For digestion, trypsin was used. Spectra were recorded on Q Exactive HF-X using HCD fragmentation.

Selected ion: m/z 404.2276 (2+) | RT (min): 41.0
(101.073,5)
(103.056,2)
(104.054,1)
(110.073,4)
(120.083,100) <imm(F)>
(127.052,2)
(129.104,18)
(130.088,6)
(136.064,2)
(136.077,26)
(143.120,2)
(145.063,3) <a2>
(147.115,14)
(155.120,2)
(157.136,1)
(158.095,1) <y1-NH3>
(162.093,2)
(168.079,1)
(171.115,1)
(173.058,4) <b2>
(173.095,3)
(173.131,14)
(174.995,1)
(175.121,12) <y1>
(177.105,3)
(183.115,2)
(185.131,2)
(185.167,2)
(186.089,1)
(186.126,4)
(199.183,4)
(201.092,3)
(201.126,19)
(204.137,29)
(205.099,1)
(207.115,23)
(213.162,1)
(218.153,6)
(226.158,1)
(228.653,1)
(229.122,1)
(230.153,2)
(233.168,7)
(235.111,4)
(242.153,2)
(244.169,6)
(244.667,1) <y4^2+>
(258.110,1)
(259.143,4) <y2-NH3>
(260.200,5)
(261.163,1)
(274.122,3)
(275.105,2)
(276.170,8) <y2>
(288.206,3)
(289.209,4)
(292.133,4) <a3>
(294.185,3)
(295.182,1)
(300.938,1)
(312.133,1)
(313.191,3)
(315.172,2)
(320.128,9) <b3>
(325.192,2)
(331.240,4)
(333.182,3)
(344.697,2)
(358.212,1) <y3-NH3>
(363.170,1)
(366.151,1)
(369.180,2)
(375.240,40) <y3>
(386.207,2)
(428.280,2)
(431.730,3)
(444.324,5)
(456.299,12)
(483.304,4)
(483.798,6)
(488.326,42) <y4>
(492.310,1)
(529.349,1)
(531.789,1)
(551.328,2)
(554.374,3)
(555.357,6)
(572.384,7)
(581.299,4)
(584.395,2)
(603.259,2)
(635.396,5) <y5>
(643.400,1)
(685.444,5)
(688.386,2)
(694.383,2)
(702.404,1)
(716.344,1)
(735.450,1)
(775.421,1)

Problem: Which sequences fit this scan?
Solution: DGFIVTR
Estimated confidence: 99%
Other candidates: nothing close
Probable second peptide in the scan: AYQLALK, charge 2, m/z 403.75; its peaks: 147.12: y1, 235.11: b2, 260.20: y2, 331.24: y3, 363.17: b3, 444.32: y4, 572.38: y5, 735.45: y6